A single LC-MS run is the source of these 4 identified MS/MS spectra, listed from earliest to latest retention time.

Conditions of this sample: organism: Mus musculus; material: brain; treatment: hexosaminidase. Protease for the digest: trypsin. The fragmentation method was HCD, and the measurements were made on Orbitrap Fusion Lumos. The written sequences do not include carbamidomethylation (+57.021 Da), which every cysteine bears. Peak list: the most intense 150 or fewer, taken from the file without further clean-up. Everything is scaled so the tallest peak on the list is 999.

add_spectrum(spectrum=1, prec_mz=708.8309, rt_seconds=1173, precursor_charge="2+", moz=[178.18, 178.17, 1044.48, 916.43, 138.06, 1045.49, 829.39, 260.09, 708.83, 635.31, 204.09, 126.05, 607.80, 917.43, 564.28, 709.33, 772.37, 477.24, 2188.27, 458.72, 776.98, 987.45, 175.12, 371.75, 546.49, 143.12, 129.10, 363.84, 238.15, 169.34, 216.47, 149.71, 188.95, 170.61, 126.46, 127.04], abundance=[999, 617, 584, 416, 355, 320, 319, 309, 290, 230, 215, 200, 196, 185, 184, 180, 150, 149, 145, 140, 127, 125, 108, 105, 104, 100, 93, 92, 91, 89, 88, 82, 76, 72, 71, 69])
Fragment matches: 175.12 [y1 +R] | 477.24 [y4 +STN] | 564.28 [y5 +S] | 635.31 [y6 +A] | 772.37 [y7 +H] | 829.39 [y8 +G] | 916.43 [y9 +S] | 458.72 [y9++] | 987.45 [y10 +A] | 1044.48 [y11 +G] | 607.80 [y13++ +GL] | 260.09 [b3 +SDG] | 708.83 [precursor++] | 709.33 [precursor++ isotope] | 917.43 [y9 isotope] | 1045.49 [y11 isotope]
First choice: SDGLGASGHASSTNR 0.99
Error: +5.9 ppm; Cleavages seen: 11 of 14; Precursor neutral mass: 1415.647 Da; Residues the ladder does not order: S1-D2, S12-N14

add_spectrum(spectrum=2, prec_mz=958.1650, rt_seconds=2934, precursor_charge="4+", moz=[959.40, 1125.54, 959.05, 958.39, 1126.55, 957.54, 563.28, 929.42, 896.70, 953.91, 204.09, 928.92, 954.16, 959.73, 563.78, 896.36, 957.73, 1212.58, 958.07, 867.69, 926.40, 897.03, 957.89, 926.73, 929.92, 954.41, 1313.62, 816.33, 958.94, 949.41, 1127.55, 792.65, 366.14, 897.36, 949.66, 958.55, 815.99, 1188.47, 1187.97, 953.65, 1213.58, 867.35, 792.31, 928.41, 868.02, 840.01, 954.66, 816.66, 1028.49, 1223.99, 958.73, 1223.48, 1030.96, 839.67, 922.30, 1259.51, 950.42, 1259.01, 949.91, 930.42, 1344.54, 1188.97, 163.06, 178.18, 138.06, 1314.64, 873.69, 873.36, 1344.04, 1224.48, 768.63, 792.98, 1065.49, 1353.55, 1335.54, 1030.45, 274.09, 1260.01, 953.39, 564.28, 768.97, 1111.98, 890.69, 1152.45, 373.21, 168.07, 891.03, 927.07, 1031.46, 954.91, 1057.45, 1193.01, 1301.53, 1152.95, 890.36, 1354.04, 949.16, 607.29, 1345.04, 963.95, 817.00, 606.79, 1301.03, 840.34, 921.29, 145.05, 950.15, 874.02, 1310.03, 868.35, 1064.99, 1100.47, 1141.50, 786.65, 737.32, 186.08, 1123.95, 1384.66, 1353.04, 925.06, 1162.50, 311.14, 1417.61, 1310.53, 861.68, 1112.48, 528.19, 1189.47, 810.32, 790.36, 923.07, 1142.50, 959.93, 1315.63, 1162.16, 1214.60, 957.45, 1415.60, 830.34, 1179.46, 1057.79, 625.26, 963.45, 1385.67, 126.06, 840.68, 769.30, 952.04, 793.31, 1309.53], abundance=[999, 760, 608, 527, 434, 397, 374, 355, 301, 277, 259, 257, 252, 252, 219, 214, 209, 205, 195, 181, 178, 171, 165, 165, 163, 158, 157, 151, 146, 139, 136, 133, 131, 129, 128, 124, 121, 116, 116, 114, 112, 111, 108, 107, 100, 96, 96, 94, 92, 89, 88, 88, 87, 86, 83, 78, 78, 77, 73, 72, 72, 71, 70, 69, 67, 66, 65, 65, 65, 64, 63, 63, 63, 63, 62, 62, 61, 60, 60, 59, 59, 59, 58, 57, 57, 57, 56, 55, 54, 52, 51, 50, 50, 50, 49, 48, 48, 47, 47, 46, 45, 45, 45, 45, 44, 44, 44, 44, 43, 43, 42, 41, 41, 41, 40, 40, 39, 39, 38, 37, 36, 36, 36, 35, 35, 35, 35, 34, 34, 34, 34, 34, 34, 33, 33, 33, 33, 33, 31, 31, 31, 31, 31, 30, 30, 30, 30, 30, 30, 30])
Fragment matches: 373.21 [y3 +PEK] | 1028.49 [y10] | 1125.54 [y11 +P] | 563.28 [y11++] | 1212.58 [y12 +S] | 606.79 [y12++] | 1313.62 [y13 +T] | 1384.66 [y14 +A] | 1123.95 [b20++] | 1152.45 [b21++ +G] | 1187.97 [b22++ +A] | 1223.48 [b23++ +A] | 1259.01 [b24++ +A] | 1309.53 [b25++ +T] | 1353.04 [b26++ +S] | 311.14 [b3-H2O] | 625.26 [b6-H2O] | 1344.04 [b26-H2O++] | 953.65 [precursor-H2O++++] | 953.91 [precursor-NH3++++] | 563.78 [y11++ isotope] | 564.28 [y11++ 2nd isotope] | 607.29 [y12++ isotope] | 954.16 [precursor-NH3++++ isotope] | 954.41 [precursor-NH3++++ 2nd isotope] | 954.66 [precursor-NH3++++ 3rd isotope] | 1126.55 [y11 isotope] | 1127.55 [y11 2nd isotope] | 1152.95 [b21++ isotope] | 1188.47 [b22++ isotope] | 1188.97 [b22++ 2nd isotope] | 1189.47 [b22++ 3rd isotope] | 1213.58 [y12 isotope] | 1223.99 [b23++ isotope] | 1224.48 [b23++ 2nd isotope] | 1259.51 [b24++ isotope] | 1260.01 [b24++ 2nd isotope] | 1310.03 [b25++ isotope] | 1310.53 [b25++ 2nd isotope] | 1344.54 [b26-H2O++ isotope] | 1345.04 [b26-H2O++ 2nd isotope] | 1353.55 [b26++ isotope] | 1354.04 [b26++ 2nd isotope] | 1385.67 [y14 isotope]
First choice: EAQGQEGEEAEEGEEKEEEEGAAATSPPAEEAASPEK 0.90
Error: +5.6 ppm; Cleavages seen: 9 of 36; Precursor neutral mass: 3828.631 Da; Residues the ladder does not order: E1-E20, P28-S34, P35-K37

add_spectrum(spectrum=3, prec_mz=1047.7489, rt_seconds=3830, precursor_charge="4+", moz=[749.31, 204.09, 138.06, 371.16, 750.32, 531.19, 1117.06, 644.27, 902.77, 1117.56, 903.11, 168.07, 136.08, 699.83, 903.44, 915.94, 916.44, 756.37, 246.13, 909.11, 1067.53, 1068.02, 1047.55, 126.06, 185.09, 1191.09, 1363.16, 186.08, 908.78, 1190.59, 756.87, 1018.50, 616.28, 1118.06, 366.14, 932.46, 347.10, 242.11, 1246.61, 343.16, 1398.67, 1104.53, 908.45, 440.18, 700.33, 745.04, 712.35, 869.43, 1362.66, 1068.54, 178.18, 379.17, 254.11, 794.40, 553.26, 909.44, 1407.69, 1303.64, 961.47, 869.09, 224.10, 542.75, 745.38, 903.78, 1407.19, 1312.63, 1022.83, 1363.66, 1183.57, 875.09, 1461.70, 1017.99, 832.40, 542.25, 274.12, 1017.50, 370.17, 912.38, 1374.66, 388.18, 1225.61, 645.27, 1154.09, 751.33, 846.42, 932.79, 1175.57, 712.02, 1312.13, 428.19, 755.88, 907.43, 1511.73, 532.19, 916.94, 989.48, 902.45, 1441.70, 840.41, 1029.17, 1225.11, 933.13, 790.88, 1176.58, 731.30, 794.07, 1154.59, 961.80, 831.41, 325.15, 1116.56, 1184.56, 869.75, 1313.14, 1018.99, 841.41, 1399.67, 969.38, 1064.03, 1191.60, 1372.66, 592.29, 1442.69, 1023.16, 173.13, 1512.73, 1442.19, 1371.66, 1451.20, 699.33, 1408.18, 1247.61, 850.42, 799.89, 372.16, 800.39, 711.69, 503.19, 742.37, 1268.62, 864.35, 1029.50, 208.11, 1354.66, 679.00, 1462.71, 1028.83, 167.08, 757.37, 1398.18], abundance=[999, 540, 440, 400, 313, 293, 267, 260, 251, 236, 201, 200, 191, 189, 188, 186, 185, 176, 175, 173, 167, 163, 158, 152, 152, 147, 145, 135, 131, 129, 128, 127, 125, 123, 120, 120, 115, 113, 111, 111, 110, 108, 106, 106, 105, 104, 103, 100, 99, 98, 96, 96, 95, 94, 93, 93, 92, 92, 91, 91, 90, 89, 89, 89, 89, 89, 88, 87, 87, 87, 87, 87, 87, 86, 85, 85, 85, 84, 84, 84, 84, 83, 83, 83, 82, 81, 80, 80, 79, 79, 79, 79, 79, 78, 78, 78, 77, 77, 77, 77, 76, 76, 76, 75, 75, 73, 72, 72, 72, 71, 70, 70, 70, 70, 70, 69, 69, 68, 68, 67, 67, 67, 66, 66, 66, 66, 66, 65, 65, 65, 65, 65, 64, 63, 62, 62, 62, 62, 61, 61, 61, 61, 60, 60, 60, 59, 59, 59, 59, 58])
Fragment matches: 379.17 [y3 +CIS] | 832.40 [b8] | 542.75 [b10++ +HD] | 1183.57 [b11 +V] | 592.29 [b11++] | 1398.67 [b13 +TN] | 699.83 [b13++] | 1511.73 [b14 +I] | 756.37 [b14++] | 799.89 [b15++ +S] | 850.42 [b16++ +T] | 679.00 [b19+++ +PTH] | 1067.53 [b20++ +V] | 1117.06 [b21++ +V] | 745.04 [b21+++] | 1190.59 [b22++ +F] | 794.07 [b22+++] | 790.88 [b15-H2O++] | 841.41 [b16-H2O++] | 1225.11 [b23-H2O++] | 1268.62 [b24-H2O++] | 347.10 [internal-GEC] | 136.08 [Imm-Y] | 700.33 [b13++ isotope] | 745.38 [b21+++ isotope] | 756.87 [b14++ isotope] | 757.37 [b14++ 2nd isotope] | 794.40 [b22+++ isotope] | 800.39 [b15++ isotope] | 1068.02 [b20++ isotope] | 1117.56 [b21++ isotope] | 1118.06 [b21++ 2nd isotope] | 1184.56 [b11 isotope] | 1191.09 [b22++ isotope] | 1191.60 [b22++ 2nd isotope] | 1225.61 [b23-H2O++ isotope] | 1399.67 [b13 isotope] | 1512.73 [b14 isotope]
First choice: (pyro)-QPSIASQHHDVTNISTPTHVVFSSTTASTTVGYTSGECIS 0.90
Error: +6.6 ppm; Cleavages seen: 12 of 39; Precursor neutral mass: 4186.966 Da; Residues the ladder does not order: Q1-H8, H9-D10, T12-N13, P17-H19, S23-E37, C38-S40

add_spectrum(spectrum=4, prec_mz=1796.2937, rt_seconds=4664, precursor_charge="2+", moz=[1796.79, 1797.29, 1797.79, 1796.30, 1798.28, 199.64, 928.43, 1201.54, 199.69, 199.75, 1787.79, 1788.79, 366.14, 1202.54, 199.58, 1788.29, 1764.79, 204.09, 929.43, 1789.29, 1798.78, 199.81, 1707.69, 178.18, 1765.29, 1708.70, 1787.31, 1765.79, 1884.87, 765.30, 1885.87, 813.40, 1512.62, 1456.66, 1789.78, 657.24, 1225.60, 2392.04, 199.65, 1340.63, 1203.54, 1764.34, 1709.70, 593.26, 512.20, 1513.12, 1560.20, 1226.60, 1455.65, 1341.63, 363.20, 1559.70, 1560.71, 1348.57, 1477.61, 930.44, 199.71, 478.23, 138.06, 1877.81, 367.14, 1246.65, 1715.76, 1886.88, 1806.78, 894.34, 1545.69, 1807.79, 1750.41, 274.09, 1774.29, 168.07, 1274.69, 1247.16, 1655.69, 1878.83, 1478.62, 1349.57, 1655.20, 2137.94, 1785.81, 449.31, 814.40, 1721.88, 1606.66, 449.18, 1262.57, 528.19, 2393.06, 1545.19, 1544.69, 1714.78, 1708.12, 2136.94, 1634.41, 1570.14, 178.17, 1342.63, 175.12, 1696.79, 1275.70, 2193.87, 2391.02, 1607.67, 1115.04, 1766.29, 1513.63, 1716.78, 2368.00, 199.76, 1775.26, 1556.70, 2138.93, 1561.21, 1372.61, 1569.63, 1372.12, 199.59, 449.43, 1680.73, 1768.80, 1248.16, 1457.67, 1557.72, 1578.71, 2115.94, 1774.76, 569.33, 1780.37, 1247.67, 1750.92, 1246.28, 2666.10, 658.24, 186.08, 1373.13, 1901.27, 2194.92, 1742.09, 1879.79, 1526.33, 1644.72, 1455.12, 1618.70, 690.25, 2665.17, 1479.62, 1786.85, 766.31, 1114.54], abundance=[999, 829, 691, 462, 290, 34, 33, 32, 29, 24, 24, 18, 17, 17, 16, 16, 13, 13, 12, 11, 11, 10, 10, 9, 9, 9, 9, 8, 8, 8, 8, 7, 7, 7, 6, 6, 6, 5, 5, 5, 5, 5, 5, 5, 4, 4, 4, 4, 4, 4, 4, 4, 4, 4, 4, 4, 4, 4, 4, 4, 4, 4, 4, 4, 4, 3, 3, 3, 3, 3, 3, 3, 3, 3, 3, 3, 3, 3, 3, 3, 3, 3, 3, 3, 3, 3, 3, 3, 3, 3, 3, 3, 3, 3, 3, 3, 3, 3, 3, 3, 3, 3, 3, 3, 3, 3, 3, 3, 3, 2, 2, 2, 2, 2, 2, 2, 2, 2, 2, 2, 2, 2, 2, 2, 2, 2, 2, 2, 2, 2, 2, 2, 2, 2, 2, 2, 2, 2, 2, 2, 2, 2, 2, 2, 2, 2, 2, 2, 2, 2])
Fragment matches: 175.12 [y1 +R] | 363.20 [y3 +TS] | 478.23 [y4 +D] | 593.26 [y5 +D] | 765.30 [y7 +GD] | 894.34 [y8 +E] | 1201.54 [y11 +PPL] | 1348.57 [y12 +M(ox)] | 1477.61 [y13 +E] | 1606.66 [y14 +E] | 1707.69 [y15 +T] | 1806.78 [y16 +V] | 1877.81 [y17 +A] | 2136.94 [y20 +TSA] | 1569.63 [y29++] | 569.33 [b6] | 813.40 [b8 +ED] | 928.43 [b9 +D] | 1225.60 [b12 +PTV] | 1340.63 [b13 +D] | 1455.65 [b14 +D] | 1556.70 [b15 +T] | 1714.78 [b17 +SA] | 1785.81 [b18 +A] | 1884.87 [b19 +V] | 2391.02 [b23] | 1787.31 [precursor-H2O++] | 1787.79 [precursor-NH3++] | 1796.30 [precursor++] | 766.31 [y7 isotope] | 814.40 [b8 isotope] | 929.43 [b9 isotope] | 930.44 [b9 2nd isotope] | 1202.54 [y11 isotope] | 1203.54 [y11 2nd isotope] | 1226.60 [b12 isotope] | 1341.63 [b13 isotope] | 1342.63 [b13 2nd isotope] | 1349.57 [y12 isotope] | 1456.66 [b14 isotope] | 1457.67 [b14 2nd isotope] | 1478.62 [y13 isotope] | 1479.62 [y13 2nd isotope] | 1557.72 [b15 isotope] | 1570.14 [y29++ isotope] | 1607.67 [y14 isotope] | 1708.70 [y15 isotope] | 1709.70 [y15 2nd isotope] | 1715.76 [b17 isotope] | 1716.78 [b17 2nd isotope] | 1788.29 [precursor-NH3++ isotope] | 1788.79 [precursor-NH3++ 2nd isotope] | 1789.29 [precursor-NH3++ 3rd isotope] | 1796.79 [precursor++ isotope] | 1797.29 [precursor++ 2nd isotope] | 1797.79 [precursor++ 3rd isotope] | 1807.79 [y16 isotope] | 1885.87 [b19 isotope] | 1886.88 [b19 2nd isotope] | 2137.94 [y20 isotope] | 2138.93 [y20 2nd isotope] | 2392.04 [b23 isotope]
First choice: LGLGIDEDDPTVDDTSAAVTEEM(ox)PPLEGDDDTSR 0.99
Error: +4.2 ppm; Cleavages seen: 21 of 33; Precursor neutral mass: 3590.573 Da; Residues the ladder does not order: L1-I5, E7-D8, P10-V12, S16-A17, P24-L26, G28-D29, T32-S33